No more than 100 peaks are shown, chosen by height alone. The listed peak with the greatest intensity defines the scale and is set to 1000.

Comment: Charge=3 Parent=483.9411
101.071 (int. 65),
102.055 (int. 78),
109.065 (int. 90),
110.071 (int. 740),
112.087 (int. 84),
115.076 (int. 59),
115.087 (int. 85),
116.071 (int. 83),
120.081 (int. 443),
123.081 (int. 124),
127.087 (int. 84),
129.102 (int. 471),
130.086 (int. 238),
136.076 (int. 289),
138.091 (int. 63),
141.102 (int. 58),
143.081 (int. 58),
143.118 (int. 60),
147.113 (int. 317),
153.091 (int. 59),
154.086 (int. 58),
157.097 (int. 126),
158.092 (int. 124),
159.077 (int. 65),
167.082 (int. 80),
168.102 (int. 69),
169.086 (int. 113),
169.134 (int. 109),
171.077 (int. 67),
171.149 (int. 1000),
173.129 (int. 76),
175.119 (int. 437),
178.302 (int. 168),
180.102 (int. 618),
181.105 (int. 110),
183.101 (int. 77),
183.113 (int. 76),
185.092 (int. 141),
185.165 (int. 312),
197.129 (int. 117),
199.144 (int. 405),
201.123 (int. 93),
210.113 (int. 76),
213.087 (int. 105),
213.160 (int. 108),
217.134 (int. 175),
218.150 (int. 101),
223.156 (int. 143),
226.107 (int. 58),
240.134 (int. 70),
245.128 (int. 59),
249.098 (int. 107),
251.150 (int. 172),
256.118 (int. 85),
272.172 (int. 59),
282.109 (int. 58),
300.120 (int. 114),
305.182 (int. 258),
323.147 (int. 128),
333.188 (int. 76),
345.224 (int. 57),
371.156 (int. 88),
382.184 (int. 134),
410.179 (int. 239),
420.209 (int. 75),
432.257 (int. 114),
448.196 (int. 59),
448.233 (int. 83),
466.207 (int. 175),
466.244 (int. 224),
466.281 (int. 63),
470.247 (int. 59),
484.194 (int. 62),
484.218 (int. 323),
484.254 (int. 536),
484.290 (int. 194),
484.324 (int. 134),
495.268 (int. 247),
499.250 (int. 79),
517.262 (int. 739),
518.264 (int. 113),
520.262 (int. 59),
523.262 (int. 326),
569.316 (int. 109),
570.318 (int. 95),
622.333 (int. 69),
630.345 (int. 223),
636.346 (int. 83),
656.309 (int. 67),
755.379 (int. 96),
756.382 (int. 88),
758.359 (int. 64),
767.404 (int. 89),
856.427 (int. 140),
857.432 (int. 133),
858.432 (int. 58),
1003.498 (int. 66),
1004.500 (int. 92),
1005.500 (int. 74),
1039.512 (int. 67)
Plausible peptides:
#1 VVVLSGQHLPDSAK, probability 99%
Chemical formula: C64H108N18O20; Calculated monoisotopic mass: 1448.7987 Da; Backbone bonds with an ion: 10 of 13; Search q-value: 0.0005; Source protein: Phosphoinositide phospholipase C (O3P69_019311, A0AAW0SVM2); Position in protein: 726-739; Species: Scylla paramamosain; Precursor neutral mass: 1448.801 Da; Residues whose order the peaks leave open: V3-L4, S5-G6
Peak labels: imm Q = 101.071, imm H = 110.071, y(1)-H2O = 129.102, y(1)-NH3 = 130.086, y(1) = 147.113, a(2) = 171.149, b(2) = 199.144, y(2)-NH3 = 201.123, y(2) = 218.150, int. PDS-H2O = 282.109, int. PDS = 300.120, y(3) = 305.182, int. GQH = 323.147, int. PDSA = 371.156, int. SGQH = 410.179, y(4) = 420.209, y(8)^2 = 448.233, y(5)-H2O = 499.250, y(5) = 517.262, y(5) iso1 = 518.264, y(10)^2 = 520.262, y(6) = 630.345, y(7) = 767.404, y(10) = 1039.512

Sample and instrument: Sample species: Scylla paramamosain. Cleaved with trypsin. Spectra were acquired by HCD fragmentation; the instrument was Orbitrap Fusion Lumos.